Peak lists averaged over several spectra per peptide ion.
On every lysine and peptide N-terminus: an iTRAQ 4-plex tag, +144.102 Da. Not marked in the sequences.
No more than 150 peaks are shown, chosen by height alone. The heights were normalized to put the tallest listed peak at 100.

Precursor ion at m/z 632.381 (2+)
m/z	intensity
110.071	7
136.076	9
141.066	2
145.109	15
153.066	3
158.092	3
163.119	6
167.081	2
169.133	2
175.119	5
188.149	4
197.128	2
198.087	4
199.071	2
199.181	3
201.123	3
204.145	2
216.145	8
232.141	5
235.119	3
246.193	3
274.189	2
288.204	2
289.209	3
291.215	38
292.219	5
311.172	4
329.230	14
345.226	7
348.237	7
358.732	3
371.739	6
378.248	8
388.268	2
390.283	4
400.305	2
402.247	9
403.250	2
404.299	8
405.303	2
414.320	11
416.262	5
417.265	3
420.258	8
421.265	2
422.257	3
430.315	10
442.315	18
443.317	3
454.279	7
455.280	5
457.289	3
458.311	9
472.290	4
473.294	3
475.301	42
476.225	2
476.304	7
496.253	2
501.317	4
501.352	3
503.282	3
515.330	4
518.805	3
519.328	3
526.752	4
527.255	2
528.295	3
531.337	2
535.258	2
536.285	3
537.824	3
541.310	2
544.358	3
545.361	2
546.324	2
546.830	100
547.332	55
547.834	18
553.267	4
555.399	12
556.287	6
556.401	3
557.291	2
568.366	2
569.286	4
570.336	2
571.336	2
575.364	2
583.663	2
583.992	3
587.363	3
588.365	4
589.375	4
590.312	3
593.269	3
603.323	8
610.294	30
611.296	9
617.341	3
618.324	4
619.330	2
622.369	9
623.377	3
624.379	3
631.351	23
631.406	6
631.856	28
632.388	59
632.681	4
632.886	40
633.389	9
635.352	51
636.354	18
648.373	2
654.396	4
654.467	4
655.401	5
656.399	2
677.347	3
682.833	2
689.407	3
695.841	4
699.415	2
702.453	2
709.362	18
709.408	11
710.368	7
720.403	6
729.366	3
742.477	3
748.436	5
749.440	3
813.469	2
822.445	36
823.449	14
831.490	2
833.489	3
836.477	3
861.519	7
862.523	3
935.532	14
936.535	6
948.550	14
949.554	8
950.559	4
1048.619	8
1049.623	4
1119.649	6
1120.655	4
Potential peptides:
* ALILVGGYGTR | 99%
Modified residues: only the fixed ones; Elemental formula: C55[13C]3H98N15[15N]O15; Calculated monoisotopic mass: 1262.7469 Da; Explained intensity: 32%; Backbone bonds with an ion: 8 of 10
Fragment matches: y1 175.12 | y4 496.25 | y5 553.27 | y6 610.29 | y7 709.36 | y8 822.45 | y9 935.53 | y10 1048.62 | b1 216.15 | b2 329.23 | b3 442.32 | b4 555.40 | b5 654.47 | y1-NH3 158.09 | y5-H2O 535.26 | y6-NH3 593.27 | a1 188.15 | a3 414.32 | precursor^2 632.39 | Y immonium 136.08 | whole tag 145.11 | b3+i 443.32 | b4+i 556.40 | y6+i 611.30 | precursor^2+i 632.89 | precursor^2+2i 633.39 | y7+i 710.37 | y8+i 823.45 | y9+i 936.54 | y10+i 1049.62

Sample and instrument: Source species: Plasmodium falciparum. Frag. method: HCD.